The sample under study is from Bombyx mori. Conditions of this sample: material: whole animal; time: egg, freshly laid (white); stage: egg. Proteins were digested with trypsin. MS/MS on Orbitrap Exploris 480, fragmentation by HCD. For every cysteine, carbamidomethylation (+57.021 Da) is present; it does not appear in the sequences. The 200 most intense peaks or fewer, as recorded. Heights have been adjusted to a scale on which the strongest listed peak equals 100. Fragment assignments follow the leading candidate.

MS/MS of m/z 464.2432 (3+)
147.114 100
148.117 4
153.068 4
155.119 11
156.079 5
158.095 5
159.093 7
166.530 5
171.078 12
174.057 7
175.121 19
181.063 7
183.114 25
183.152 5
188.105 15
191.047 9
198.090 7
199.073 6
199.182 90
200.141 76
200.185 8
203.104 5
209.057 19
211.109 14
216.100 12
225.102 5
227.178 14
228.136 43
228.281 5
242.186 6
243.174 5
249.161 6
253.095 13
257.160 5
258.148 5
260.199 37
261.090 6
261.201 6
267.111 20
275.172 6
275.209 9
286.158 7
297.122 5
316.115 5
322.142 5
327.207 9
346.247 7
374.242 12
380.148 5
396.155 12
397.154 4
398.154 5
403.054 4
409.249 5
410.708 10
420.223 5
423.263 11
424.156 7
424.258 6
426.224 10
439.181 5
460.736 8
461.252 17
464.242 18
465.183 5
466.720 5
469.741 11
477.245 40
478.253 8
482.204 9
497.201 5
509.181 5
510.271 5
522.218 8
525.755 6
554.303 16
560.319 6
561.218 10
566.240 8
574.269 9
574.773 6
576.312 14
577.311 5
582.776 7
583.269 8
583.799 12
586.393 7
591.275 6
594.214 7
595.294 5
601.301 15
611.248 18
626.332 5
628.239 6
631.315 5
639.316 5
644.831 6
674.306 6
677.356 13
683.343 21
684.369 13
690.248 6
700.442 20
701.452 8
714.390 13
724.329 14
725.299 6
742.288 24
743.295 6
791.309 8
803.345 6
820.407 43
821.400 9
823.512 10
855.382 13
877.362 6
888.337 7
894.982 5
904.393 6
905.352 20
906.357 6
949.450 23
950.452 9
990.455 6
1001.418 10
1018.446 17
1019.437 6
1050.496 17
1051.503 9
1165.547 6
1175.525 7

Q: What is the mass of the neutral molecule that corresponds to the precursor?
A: From (m/z − 1.00728) × 3 we get 1389.708 Da.

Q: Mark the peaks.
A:
y1 +K 147.114
y2 +L 260.199
y3 +Y 423.263
y4 +M 554.303
y5 +E 683.343
y6 +H 820.407
y6 2+ 410.708
y7 +E 949.450
y8 +T 1050.496
y8 2+ 525.755
y9 2+ +N 582.776
y10 2+ +L 639.316
b2 +IL 227.178
y2-H2O 242.186
y2-NH3 243.174
y7-NH3 2+ 466.720
y9-NH3 2+ 574.269
b4-H2O 424.258
a2 199.182
parent 3+ 464.242
internal EHE 396.155
internal HEM 398.154
internal EMY 424.156
internal NTEH 482.204
internal TEHE 497.201
internal HEMY 561.218
y1 iso1 148.117
a2 iso1 200.185
y2 iso1 261.201
y9-NH3 2+ iso1 574.773
y7 iso1 950.452
y8 iso1 1051.503

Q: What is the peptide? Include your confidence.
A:
- ILNTEHEMYLK, probability 0.99

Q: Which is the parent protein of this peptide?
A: 30K protein 13 (692790, Q2PQU4), residues 340 to 350; the same sequence is also encoded elsewhere (other genes: 3).

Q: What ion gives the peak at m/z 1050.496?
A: m/z 1050.496 = y8; the last 8 residues (TEHEMYLK), charge 1+.